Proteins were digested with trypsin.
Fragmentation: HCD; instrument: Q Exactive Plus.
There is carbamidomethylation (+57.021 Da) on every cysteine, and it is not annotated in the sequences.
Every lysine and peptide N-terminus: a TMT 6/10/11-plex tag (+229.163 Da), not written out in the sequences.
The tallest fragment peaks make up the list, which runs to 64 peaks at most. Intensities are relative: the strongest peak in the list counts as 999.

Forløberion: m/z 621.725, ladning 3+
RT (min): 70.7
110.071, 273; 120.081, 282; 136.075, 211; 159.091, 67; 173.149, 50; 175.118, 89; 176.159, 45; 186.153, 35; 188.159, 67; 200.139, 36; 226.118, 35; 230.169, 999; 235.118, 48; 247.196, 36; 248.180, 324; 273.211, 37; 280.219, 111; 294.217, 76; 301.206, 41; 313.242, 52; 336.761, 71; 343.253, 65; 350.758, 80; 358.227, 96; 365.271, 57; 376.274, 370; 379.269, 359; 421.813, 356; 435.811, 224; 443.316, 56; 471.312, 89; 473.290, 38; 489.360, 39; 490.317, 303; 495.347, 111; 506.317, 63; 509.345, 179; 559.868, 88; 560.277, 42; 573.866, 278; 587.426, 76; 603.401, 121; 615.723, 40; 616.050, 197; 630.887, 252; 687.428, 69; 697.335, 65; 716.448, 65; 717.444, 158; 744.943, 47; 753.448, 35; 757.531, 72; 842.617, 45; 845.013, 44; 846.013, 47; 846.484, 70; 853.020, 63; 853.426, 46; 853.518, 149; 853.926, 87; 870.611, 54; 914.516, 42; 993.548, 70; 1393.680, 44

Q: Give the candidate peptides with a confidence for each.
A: KLGIFENLNK
Confidence in the match: 0.99

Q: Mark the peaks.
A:
120.081,imm. F
230.169,tag ion
294.217,b1++
350.758,b2++
376.274,y1
379.269,b3++
435.811,b4++
473.290,y2-NH3
490.317,y2
509.345,b5++
573.866,b6++
587.426,b1
603.401,y3
615.723,prec-H2O+++
616.050,prec-NH3+++
630.887,b7++
687.428,b8++
717.444,y4
757.531,b3
842.617,a4
846.484,y5
870.611,b4
993.548,y6

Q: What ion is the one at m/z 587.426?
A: That peak, m/z 587.426, is b1: the first residue (K), charge 1+.

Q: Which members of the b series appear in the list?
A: b1, b2, b3, b4, b5, b6, b7 and b8.